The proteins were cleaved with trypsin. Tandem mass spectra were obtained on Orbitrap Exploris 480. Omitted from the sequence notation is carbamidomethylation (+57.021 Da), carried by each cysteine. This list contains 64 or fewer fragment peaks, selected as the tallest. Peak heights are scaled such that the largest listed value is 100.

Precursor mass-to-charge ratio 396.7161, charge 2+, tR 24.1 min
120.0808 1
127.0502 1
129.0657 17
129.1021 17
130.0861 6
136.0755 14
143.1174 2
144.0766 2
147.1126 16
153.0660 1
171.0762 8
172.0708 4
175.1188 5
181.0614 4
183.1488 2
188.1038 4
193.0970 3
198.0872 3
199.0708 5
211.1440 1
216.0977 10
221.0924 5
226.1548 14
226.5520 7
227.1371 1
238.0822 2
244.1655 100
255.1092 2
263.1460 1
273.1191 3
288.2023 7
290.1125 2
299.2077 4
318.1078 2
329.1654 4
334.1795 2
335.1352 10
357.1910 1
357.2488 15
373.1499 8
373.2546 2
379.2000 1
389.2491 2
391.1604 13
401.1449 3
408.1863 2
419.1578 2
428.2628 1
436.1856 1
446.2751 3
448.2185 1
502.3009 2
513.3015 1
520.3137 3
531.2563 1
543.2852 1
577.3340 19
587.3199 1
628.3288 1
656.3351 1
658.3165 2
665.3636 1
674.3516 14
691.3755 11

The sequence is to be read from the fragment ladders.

The 2+ precursor ion, m/z 396.7161, has neutral mass 791.418 Da.

y ions, from the C-terminus, starting at water plus a proton (19.018):
y1 147.1126: +128.0948 = K
y2 244.1655: +97.0529 = P
y3 357.2488: +113.0833 = L/I
y4 520.3137: +163.0649 = Y
y5 577.3340: +57.0203 = G
y6 691.3755: +114.0415 = N
The gap from the last y ion to the whole peptide (MH+) is 101.05, which corresponds to T

b ladder, read from the N-terminal end, beginning with a proton (1.007):
b2 216.0977: +215.0904 = possibly N + T, or Q + S
b3 273.1191: +57.0214 = G
b4 436.1856: +163.0665 = Y
How far from the last b ion to MH+ minus water? 338.23 = a gap (residues unknown)

The peptide that matches is TNGYLPK, with a calculated mass of 791.418 Da. These steps cannot tell L from I.

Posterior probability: 99%
Labelled peaks:
129.1021 → y1-H2O
130.0861 → y1-NH3
136.0755 → immonium Y
144.0766 → int. NG-CO
147.1126 → y1
172.0708 → int. NG
183.1488 → int. LP-CO
188.1038 → a2
193.0970 → int. GY-CO
198.0872 → b2-H2O
199.0708 → b2-NH3
211.1440 → int. LP
216.0977 → b2
221.0924 → int. GY
226.1548 → y2-H2O
227.1371 → y2-NH3
244.1655 → y2
255.1092 → b3-H2O
273.1191 → b3
335.1352 → int. NGY
357.2488 → y3
408.1863 → a4
419.1578 → b4-NH3
436.1856 → b4
448.2185 → int. NGYL
502.3009 → y4-H2O
520.3137 → y4
531.2563 → b5-H2O
577.3340 → y5
674.3516 → y6-NH3
691.3755 → y6